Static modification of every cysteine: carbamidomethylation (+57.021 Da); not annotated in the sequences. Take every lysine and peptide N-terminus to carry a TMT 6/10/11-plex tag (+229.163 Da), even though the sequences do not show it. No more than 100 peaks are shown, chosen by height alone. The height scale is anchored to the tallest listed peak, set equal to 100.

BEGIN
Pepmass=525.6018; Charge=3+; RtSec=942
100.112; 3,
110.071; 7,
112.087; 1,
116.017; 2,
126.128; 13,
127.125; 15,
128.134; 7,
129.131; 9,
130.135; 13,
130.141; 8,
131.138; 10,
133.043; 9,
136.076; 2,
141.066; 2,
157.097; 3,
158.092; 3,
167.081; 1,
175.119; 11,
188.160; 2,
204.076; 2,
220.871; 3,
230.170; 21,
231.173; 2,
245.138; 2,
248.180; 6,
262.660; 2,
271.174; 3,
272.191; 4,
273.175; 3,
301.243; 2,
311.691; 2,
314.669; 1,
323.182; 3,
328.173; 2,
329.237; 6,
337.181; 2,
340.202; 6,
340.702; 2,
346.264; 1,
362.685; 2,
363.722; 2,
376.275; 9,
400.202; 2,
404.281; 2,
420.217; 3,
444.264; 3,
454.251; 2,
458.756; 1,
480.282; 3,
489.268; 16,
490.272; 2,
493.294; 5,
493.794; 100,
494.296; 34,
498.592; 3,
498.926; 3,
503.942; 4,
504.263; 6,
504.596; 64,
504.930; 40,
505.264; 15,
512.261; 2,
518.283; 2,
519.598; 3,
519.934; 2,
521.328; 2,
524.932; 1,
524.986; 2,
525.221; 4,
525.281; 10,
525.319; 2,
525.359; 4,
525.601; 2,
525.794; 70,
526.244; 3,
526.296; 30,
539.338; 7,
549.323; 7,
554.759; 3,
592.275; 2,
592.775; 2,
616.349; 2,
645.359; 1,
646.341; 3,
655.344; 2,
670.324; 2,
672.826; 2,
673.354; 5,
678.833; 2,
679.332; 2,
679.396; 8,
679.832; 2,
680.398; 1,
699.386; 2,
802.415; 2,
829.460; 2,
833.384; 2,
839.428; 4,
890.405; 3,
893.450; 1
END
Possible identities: {"GMLDTSASEHAAR": "high"}
Molecular formula: C61[13C]4H108N19[15N]O23S | Monoisotopic mass: 1573.7721 Da | Matched intensity: 19% | Cleavages seen: 4 of 12 | Taxon: Oceanidesulfovibrio marinus
Peak annotations:
m/z 110.071: H immonium
m/z 112.087: R-NH3 immonium
m/z 126.128: reporter
m/z 127.125: reporter
m/z 128.134: reporter
m/z 129.131: reporter
m/z 130.135: reporter
m/z 130.141: reporter
m/z 131.138: reporter
m/z 158.092: y1-NH3
m/z 175.119: y1
m/z 230.170: whole tag
m/z 231.173: whole tag isotope
m/z 454.251: y4
m/z 519.598: prec-H2O 3+
m/z 519.934: prec-H2O 3+ isotope
m/z 525.601: prec 3+
m/z 646.341: b4
m/z 670.324: y6

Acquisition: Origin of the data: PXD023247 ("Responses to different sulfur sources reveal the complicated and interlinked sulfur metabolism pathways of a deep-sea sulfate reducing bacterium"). The biological material was derived from Oceanidesulfovibrio marinus. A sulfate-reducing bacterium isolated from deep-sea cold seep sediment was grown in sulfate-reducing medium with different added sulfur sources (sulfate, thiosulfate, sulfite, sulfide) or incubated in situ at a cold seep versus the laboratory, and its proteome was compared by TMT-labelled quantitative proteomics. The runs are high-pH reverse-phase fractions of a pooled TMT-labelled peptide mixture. Conditions of this sample: run type: fraction series; strain: CS1; material: cells. Cleaved with trypsin. The spectra come from Q Exactive Plus, and fragmentation was by HCD.